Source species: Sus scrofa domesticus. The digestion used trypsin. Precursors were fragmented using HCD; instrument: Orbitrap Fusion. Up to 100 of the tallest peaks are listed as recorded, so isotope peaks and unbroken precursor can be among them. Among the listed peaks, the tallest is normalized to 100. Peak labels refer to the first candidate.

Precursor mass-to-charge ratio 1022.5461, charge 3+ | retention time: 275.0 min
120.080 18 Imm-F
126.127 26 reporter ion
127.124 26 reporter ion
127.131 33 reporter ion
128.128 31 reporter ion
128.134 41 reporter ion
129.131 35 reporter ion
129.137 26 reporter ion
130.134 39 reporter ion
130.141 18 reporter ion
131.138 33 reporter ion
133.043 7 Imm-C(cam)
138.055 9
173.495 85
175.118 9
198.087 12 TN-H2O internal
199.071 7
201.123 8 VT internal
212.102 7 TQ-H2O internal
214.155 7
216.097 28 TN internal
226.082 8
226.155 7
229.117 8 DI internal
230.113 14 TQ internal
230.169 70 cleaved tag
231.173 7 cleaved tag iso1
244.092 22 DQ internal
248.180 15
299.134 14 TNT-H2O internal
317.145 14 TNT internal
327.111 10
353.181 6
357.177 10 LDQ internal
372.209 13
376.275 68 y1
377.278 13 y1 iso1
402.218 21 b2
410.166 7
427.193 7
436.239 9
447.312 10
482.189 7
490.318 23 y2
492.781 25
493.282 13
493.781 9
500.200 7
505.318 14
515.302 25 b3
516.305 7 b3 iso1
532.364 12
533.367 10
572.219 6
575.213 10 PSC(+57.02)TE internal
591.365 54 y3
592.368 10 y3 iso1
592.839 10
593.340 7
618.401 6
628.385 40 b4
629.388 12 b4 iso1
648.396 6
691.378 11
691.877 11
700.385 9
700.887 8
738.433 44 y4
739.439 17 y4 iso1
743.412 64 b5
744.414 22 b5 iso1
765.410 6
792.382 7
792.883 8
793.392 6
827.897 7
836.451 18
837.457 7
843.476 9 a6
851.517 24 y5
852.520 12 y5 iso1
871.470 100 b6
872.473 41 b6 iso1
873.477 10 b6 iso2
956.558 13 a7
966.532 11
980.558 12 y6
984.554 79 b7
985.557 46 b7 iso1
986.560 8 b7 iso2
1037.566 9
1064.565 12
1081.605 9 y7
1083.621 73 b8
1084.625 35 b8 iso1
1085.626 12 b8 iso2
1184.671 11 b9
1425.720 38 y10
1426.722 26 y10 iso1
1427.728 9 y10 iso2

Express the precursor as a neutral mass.
3064.616 Da; that is (m/z − 1.00728) times 3.

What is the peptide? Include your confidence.
(+229.16)-GDILDQLVTNTQIPSC(+57.02)TELFTNK(+229.16)
P(correct): 99%